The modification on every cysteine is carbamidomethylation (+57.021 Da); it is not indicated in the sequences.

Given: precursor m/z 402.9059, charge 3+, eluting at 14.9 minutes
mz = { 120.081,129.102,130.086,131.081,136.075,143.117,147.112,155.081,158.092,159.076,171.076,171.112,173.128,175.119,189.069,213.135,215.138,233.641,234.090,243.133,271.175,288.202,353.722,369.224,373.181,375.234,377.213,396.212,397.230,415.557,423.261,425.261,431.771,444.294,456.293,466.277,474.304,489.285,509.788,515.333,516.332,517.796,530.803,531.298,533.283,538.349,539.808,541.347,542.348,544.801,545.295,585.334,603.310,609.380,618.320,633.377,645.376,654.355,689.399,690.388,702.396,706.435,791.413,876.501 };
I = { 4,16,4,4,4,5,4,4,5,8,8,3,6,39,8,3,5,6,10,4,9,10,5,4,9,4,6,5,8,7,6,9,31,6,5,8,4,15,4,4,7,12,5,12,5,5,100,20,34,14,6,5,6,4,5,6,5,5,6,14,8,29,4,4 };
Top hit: KTDRPALHLR (prob. 0.99)
Modifications: none
Calculated monoisotopic mass: 1205.6993 Da
Precursor mass error: -2.8 ppm
Share of listed intensity explained: 48%
Cleavages seen: 9 of 9
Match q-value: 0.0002
Protein match: Histone-lysine N-methyltransferase 2D (KMT2D, O14686)
Protein's organism: Homo sapiens
Neutral mass: 1205.696 Da
Residues whose order the peaks leave open: none
Assignments: 158.092 y1-17 | 175.119 y1 | 213.135 y3(2+) | 271.175 y2-17 | 288.202 y2 | 353.722 y6(2+) | 373.181 internal-TDR | 397.230 precursor-17(3+) | 423.261 y7-17(2+) | 425.261 y3 | 431.771 y7(2+) | 489.285 y8(2+) | 530.803 y9-18(2+) | 531.298 y9-17(2+) | 538.349 y4 | 539.808 y9(2+) | 609.380 y5 | 706.435 y6

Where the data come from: Sample origin: Homo sapiens. BioID proximity labelling was used to assess how SUMOylation of the glucocorticoid receptor affects its protein-protein interactions. HEK293 Flp-In T-REx cells expressing a BirA*-fused SUMOylation-deficient GR mutant (K277,293,703R) were treated with dexamethasone or ethanol vehicle together with biotin, in triplicate. Digestion protease: trypsin. Mass spectrometer: LTQ Orbitrap Elite. Fragmentation method: HCD.